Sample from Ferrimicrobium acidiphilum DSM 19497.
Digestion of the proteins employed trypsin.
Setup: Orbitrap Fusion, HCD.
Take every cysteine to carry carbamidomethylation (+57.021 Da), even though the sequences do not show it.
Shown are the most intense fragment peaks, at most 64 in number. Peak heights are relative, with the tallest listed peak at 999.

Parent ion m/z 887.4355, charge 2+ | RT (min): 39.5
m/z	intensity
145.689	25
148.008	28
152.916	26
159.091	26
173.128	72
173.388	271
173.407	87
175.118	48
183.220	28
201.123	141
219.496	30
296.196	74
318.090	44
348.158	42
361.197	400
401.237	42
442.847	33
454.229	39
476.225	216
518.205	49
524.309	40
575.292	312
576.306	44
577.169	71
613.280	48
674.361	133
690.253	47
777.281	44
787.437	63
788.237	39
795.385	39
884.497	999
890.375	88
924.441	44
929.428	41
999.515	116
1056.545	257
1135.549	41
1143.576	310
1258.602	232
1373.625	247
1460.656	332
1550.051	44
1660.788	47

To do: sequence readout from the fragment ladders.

Precursor: m/z 887.4355; charge: 2+; neutral mass: 1772.856 Da.

Series: y; read from: C-terminus; start: water plus a proton (19.018):
y1 175.118: +156.100 = R
y2 361.197: +186.079 = W
y3 476.225: +115.028 = D
y4 575.292: +99.067 = V
y5 674.361: +99.069 = V
y6 787.437: +113.076 = L/I
y7 884.497: +97.060 = P
y8 999.515: +115.018 = D
y9 1056.545: +57.030 = G
y10 1143.576: +87.031 = S
y11 1258.602: +115.026 = D
y12 1373.625: +115.023 = D
y13 1460.656: +87.031 = S
y15 1660.788: +200.132 = a gap, perhaps L/I + S, or T + V
Intact peptide (MH+) less the final y ion: 113.08 = L/I

The b series is read from the N-terminus and starts from a proton (1.007):
b2 201.123: +200.116 = a gap, perhaps L/I + S, or T + V
b4 401.237: +200.114 = a gap, perhaps L/I + S, or T + V
b(n) 890.375: +489.138 = a stretch of undetermined residues

Joining the ladders at b 201.123 and y 1660.788: 87.04 = S
Joining the ladders at b 201.123 and y 1460.656: 113.09 = L/I

ISLSDDSGDPLVVDWR, calculated mass 1772.858 Da, is the peptide that was matched. The masses do not tell L from I, so that choice is not read from the ladders.

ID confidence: firm, 99%
Peaks accounted for: imm. W = 159.09, a2 = 173.13, y1 = 175.12, b2 = 201.12, b3-H2O = 296.20, internal SDD = 318.09, y2 = 361.20, b4 = 401.24, y3 = 476.23, internal PLVVD = 524.31, y4 = 575.29, b6-H2O = 613.28, y5 = 674.36, y6 = 787.44, y7 = 884.50, b9 = 890.38, y8 = 999.52, y9 = 1056.55, y10 = 1143.58, y11 = 1258.60, y12 = 1373.63, y13 = 1460.66, y15 = 1660.79